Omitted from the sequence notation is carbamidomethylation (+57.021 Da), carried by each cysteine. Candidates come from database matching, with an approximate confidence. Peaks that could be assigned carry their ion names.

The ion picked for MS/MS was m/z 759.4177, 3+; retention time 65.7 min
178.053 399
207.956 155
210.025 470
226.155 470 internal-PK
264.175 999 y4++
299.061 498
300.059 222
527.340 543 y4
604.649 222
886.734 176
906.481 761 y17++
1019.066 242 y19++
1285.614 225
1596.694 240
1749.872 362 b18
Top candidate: APAPKPPQVVTTTTTGSDPRVR 0.60

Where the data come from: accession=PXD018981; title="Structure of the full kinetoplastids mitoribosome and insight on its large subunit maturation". Species listed for the study: Leishmania tarentolae and Trypanosoma cruzi cruzi. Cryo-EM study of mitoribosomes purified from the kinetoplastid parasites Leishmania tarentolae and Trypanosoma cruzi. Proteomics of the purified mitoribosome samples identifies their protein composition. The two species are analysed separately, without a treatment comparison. Proteolysis was carried out with trypsin. Instrument = Q Exactive.